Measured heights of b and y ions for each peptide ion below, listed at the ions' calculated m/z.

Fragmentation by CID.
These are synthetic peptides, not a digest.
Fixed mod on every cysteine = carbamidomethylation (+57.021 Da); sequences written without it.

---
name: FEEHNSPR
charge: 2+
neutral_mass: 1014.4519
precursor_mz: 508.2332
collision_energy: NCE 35
mz: [175.119,237.127,272.114,272.172,277.118,305.656,329.135,359.204,370.178,372.651,406.161,421.177,434.699,473.247,543.220,610.306,657.263,739.348,744.295,841.348,868.391]
intensity: [21,1,29,29,37,31,4,37,56,4,19,3,37,100,24,71,20,98,16,20,10]
annotation: ["y1","y4(2+)","b4(2+)","y2","b2","y5(2+)","b5(2+)","y3","y6(2+)","b6(2+)","b3","b7(2+)","y7(2+)","y4","b4","y5","b5","y6","b6","b7","y7"]

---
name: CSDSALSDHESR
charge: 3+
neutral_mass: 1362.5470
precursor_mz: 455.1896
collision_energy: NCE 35
mz: [175.119,196.100,248.070,262.151,264.630,322.143,363.097,365.659,391.194,422.201,487.188,501.236,528.253,551.709,558.749,595.225,602.265,634.250,643.279,721.282,730.311,836.309,843.396]
intensity: [4,1,6,11,16,3,4,23,19,36,4,41,8,11,100,4,45,15,6,1,8,2,2]
annotation: ["y1","y3(2+)","b2","y2","y4(2+)","y5(2+)","b3","y6(2+)","y3","y7(2+)","b9(2+)","y9(2+)","y4","b10(2+)","y10(2+)","b11(2+)","y11(2+)","b6","y5","b7","y6","b8","y7"]

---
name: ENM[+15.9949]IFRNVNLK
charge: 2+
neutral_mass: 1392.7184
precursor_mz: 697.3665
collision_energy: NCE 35
mz: [244.093,260.197,294.179,374.240,391.128,404.195,445.764,461.216,473.308,502.306,504.212,510.750,567.772,575.824,587.351,624.314,632.845,651.281,743.452,807.382,890.521,921.425,1003.605,1020.493,1134.536,1150.640,1247.620,1264.683]
intensity: [12,35,2,60,25,2,2,1,16,25,13,16,28,40,29,44,100,16,41,21,69,21,44,81,87,7,97,2]
annotation: ["b2","y2","y5(2+)","y3","b3","b6(2+)","y7(2+)","b7(2+)","y4","y8(2+)","b4","b8(2+)","b9(2+)","y9(2+)","y5","b10(2+)","y10(2+)","b5","y6","b6","y7","b7","y8","b8","b9","y9","b10","y10"]

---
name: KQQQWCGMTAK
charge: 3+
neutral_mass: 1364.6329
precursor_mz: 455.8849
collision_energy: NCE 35
mz: [129.084,147.113,160.102,218.150,225.623,254.133,257.143,257.161,319.198,334.149,350.182,385.219,427.188,430.198,450.238,491.218,507.260,513.278,524.229,555.247,574.752,610.271,619.276,667.290,699.357,853.370,859.388,916.409]
intensity: [2,3,1,1,2,3,11,11,11,18,56,20,46,68,36,16,100,30,6,18,4,11,13,57,8,7,1,1]
annotation: ["b2(2+)","y1","y3(2+)","y2","y4(2+)","y5(2+)","b4(2+)","b2","y3","y6(2+)","b5(2+)","b3","y7(2+)","b6(2+)","y4","y8(2+)","y5","b4","b8(2+)","y9(2+)","b9(2+)","b10(2+)","y10(2+)","y6","b5","y7","b6","b7"]

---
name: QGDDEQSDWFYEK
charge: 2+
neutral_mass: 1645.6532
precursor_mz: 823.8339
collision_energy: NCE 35
mz: [276.155,301.114,416.141,439.219,444.200,545.184,551.746,586.287,616.267,673.242,731.294,759.805,760.274,772.366,875.301,887.393,974.425,1061.381,1102.484,1208.449,1231.527,1346.554,1371.512,1461.580,1500.555,1518.602]
intensity: [9,2,4,49,1,6,1,73,2,5,3,6,5,67,15,40,100,7,44,9,18,8,5,3,6,2]
annotation: ["y2","b3","b4","y3","y6(2+)","b5","y8(2+)","y4","y9(2+)","b6","y11(2+)","y12(2+)","b7","y5","b8","y6","y7","b9","y8","b10","y9","y10","b11","y11","b12","y12"]

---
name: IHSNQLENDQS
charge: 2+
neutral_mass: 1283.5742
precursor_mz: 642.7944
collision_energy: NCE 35
mz: [234.108,251.150,338.182,347.188,349.135,411.709,452.225,463.178,526.244,580.284,586.252,590.273,592.221,693.368,705.305,822.410,833.364,936.453,947.406,1034.438,1051.480,1171.497,1179.539]
intensity: [5,3,1,1,4,1,5,16,26,21,1,100,17,45,12,59,3,22,1,6,23,1,1]
annotation: ["y2","b2","b3","b6(2+)","y3","b7(2+)","b4","y4","b9(2+)","b5","y10(2+)","b10(2+)","y5","b6","y6","b7","y7","b8","y8","y9","b9","y10","b10"]

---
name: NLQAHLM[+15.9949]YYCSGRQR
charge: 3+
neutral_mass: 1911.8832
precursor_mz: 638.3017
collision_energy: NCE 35
mz: [228.134,230.143,302.170,303.178,339.190,356.193,382.185,427.230,459.279,463.717,494.239,516.300,545.248,564.289,575.771,618.766,675.308,677.373,727.813,743.838,763.363,779.356,805.864,824.408,843.385,869.893,899.927,926.426,987.472,1089.489,1150.535,1310.566,1397.598]
intensity: [3,1,1,1,3,8,1,5,1,1,1,2,4,5,2,12,17,4,1,50,1,81,2,1,100,2,1,1,1,1,1,1,1]
annotation: ["b2","y3(2+)","y5(2+)","y2","b6(2+)","b3","y6(2+)","b4","y3","y7(2+)","b8(2+)","y4","y8(2+)","b5","b9(2+)","y9(2+)","y10(2+)","b6","b12(2+)","y11(2+)","y6","y12(2+)","b13(2+)","b7","y13(2+)","b14(2+)","y14(2+)","y7","b8","y8","b9","b10","b11"]

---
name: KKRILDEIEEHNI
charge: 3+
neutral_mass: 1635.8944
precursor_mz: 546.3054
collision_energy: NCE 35
mz: [207.153,246.145,257.197,320.237,321.148,377.690,377.750,383.204,413.298,442.211,442.272,498.814,512.246,526.382,556.267,563.335,627.856,639.466,641.289,690.859,696.386,753.407,754.373,754.493,754.907,883.416,883.536,996.620,998.443,1111.527,1125.663,1224.611,1254.705,1380.712]
intensity: [1,15,1,6,1,52,52,9,1,19,19,47,18,4,1,28,30,5,30,12,100,47,88,88,88,27,27,1,4,1,1,1,2,1]
annotation: ["b3(2+)","y2","b2","b5(2+)","y5(2+)","y6(2+)","b6(2+)","y3","b3","y7(2+)","b7(2+)","b8(2+)","y4","b4","y9(2+)","b9(2+)","b10(2+)","b5","y5","y11(2+)","b11(2+)","b12(2+)","y6","b6","y12(2+)","y7","b7","b8","y8","y9","b9","y10","b10","y11"]